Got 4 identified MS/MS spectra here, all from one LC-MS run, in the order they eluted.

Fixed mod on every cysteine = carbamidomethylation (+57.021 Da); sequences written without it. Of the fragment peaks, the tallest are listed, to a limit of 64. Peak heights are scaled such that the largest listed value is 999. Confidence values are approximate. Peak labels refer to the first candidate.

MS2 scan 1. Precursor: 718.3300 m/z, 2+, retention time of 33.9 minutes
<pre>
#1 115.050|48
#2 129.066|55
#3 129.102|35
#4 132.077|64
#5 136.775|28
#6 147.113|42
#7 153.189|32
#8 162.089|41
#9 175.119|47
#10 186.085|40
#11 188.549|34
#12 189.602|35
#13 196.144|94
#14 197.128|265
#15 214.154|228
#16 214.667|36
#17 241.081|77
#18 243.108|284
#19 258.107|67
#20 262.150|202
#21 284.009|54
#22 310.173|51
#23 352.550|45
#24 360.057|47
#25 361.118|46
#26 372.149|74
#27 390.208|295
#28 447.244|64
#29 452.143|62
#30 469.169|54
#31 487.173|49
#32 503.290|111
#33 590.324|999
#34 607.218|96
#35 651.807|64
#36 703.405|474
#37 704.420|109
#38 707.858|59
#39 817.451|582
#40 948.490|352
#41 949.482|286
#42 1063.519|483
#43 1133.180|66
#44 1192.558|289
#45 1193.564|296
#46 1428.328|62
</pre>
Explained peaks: 115.050 -> b_2, 175.119 -> y_1, 186.085 -> int. GQ, 243.108 -> b_3, 258.107 -> int. QE, 262.150 -> y_2, 361.118 -> int. DMN, 372.149 -> b_4, 390.208 -> y_3, 469.169 -> b_5-H2O, 487.173 -> b_5, 503.290 -> y_4, 590.324 -> y_5, 651.807 -> y_11-H2O^2, 703.405 -> y_6, 817.451 -> y_7, 948.490 -> y_8, 1063.519 -> y_9, 1192.558 -> y_10, 1193.564 -> y_10 isotope
Rank 1: GGQEDMNLSLQSR isolated at M+1
How sure: probable, 90%
Could also be: none close
Mods: none; Elemental formula: C56H95N19O23S

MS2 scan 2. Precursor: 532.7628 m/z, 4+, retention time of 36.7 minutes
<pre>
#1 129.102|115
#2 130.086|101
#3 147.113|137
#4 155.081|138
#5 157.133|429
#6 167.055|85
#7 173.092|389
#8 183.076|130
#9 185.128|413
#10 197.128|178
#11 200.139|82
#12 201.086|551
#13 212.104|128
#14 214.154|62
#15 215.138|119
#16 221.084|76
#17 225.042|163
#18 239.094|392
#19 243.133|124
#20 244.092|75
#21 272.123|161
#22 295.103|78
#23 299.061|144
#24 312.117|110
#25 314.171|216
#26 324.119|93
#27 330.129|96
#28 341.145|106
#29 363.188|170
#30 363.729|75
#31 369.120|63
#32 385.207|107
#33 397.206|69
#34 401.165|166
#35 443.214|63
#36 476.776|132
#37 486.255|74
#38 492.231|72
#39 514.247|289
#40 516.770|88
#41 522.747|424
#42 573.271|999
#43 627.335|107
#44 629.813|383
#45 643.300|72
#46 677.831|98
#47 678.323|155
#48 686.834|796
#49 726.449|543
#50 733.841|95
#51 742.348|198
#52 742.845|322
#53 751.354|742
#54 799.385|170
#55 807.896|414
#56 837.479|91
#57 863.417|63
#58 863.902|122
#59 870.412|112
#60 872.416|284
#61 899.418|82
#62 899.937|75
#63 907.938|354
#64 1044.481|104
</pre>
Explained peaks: 129.102 -> y_1-H2O, 130.086 -> y_1-NH3, 147.113 -> y_1, 157.133 -> a_2, 173.092 -> y_3-H2O^2, 183.076 -> int. AE-H2O, 185.128 -> b_2, 197.128 -> int. LT-H2O, 201.086 -> int. AE, 215.138 -> int. LT, 243.133 -> int. EI, 244.092 -> int. EN, 272.123 -> int. AEA, 312.117 -> int. EAE-H2O, 314.171 -> b_3, 330.129 -> int. EAE, 363.188 -> y_3, 385.207 -> b_4, 401.165 -> int. AEAE, 443.214 -> int. EAEI, 486.255 -> a_5, 492.231 -> y_4, 514.247 -> b_5, 522.747 -> y_9^2, 573.271 -> y_10^2, 627.335 -> b_6, 629.813 -> y_11^2, 677.831 -> y_12-H2O^2, 678.323 -> y_12-NH3^2, 686.834 -> y_12^2, 742.348 -> y_13-H2O^2, 742.845 -> y_13-NH3^2, 751.354 -> y_13^2, 799.385 -> y_14-NH3^2, 807.896 -> y_14^2, 863.417 -> y_15-H2O^2, 863.902 -> y_15-NH3^2, 870.412 -> b_8, 872.416 -> y_15^2, 907.938 -> y_16^2, 1044.481 -> y_9
Rank 1: IAEAEIENLTGARHMESEK
How sure: confident, 99%
Could also be: none close
Mods: none; Elemental formula: C88H146N26O33S

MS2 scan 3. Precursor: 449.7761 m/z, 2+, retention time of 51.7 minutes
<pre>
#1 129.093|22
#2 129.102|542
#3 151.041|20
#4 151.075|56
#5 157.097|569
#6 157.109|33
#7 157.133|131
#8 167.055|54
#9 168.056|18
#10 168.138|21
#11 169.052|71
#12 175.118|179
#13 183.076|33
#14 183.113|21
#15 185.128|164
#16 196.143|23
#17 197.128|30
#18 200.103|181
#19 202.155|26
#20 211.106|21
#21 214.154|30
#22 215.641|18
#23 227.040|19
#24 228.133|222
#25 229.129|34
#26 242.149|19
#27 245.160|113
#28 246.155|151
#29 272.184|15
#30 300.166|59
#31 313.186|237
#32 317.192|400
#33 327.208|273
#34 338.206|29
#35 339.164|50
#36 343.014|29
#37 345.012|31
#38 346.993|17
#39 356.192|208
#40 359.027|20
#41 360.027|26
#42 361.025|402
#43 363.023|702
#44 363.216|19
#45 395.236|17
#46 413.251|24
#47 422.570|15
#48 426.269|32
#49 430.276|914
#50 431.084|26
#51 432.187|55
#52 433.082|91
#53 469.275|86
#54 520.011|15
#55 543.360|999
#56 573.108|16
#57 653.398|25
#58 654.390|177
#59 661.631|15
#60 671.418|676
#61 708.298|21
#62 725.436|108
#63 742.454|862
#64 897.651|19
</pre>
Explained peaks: 129.102 -> a_1, 157.097 -> b_1, 157.109 -> y_1-H2O, 157.133 -> int. LA-CO, 175.118 -> y_1, 185.128 -> int. LA, 200.103 -> int. AQ, 214.154 -> int. QI-CO, 215.641 -> y_4^2, 228.133 -> b_2, 229.129 -> y_2-NH3, 242.149 -> int. QI, 246.155 -> y_2, 272.184 -> y_5^2, 300.166 -> y_3-NH3, 313.186 -> int. AQI, 317.192 -> y_3, 339.164 -> b_3-NH3, 356.192 -> b_3, 363.216 -> y_7-NH3^2, 413.251 -> y_4-NH3, 426.269 -> int. AQIL, 430.276 -> y_4, 469.275 -> b_4, 543.360 -> y_5, 653.398 -> b_6, 654.390 -> y_6-NH3, 671.418 -> y_6, 742.454 -> y_7
Rank 1: [+43.0058]-LAQILAAR
How sure: confident, 99%
Could also be: none close
Mods: carbamylation on the N-terminus; Elemental formula: C39H71N13O11

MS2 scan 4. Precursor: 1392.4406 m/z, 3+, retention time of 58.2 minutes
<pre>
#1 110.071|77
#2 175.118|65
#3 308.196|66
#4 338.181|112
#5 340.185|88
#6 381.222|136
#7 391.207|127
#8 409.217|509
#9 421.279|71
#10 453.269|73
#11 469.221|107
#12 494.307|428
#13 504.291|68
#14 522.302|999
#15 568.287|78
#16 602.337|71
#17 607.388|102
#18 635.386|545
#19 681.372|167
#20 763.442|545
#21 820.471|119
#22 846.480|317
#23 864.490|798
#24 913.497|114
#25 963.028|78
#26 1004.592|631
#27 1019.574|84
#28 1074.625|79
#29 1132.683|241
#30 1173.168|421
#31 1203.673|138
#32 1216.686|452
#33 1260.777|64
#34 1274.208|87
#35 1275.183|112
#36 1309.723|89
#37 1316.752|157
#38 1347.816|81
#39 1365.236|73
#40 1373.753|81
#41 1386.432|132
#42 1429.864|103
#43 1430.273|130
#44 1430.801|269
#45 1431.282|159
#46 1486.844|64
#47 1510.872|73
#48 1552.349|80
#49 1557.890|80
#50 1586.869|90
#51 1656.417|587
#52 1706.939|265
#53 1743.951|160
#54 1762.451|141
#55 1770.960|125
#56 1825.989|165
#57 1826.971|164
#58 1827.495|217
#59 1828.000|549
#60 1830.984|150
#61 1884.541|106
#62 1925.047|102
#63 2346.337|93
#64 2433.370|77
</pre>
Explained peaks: 110.071 -> immonium H, 175.118 -> y_1, 308.196 -> int. PPI, 338.181 -> int. LSH, 340.185 -> int. PIE, 381.222 -> a_4, 391.207 -> b_4-H2O, 409.217 -> b_4, 421.279 -> int. PPII, 453.269 -> int. PIEI, 469.221 -> y_3, 494.307 -> a_5, 504.291 -> b_5-H2O, 522.302 -> b_5, 568.287 -> y_4, 602.337 -> b_11^2, 607.388 -> a_6, 635.386 -> b_6, 681.372 -> y_5, 763.442 -> b_7, 820.471 -> y_13^2, 846.480 -> b_8-H2O, 864.490 -> b_8, 913.497 -> y_15^2, 963.028 -> y_16^2, 1004.592 -> y_8, 1019.574 -> y_17^2, 1074.625 -> b_10, 1132.683 -> y_9, 1173.168 -> y_20^2, 1203.673 -> b_11, 1216.686 -> y_21^2, 1260.777 -> y_10, 1274.208 -> y_22^2, 1309.723 -> y_23^2, 1316.752 -> b_12, 1347.816 -> y_11, 1365.236 -> y_24-NH3^2, 1373.753 -> y_24^2, 1386.432 -> parent-H2O^3, 1430.273 -> y_25^2, 1486.844 -> y_26^2, 1510.872 -> y_12, 1557.890 -> b_14, 1656.417 -> y_29^2, 1706.939 -> y_30^2, 1743.951 -> b_16, 1762.451 -> y_31-NH3^2, 1770.960 -> y_31^2, 1825.989 -> y_15, 1827.495 -> y_32^2, 1828.000 -> y_32^2 isotope, 1830.984 -> b_17, 1925.047 -> y_16
Rank 1: ALSHILQTPIEIIQADSPPIIVGEEYSKKPLILVYMR
How sure: confident, 99%
Could also be: none close
Mods: none; Elemental formula: C193H316N46O54S

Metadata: The specimen is from Homo sapiens. Digestion of the proteins employed trypsin. MS2 fragmentation method: HCD.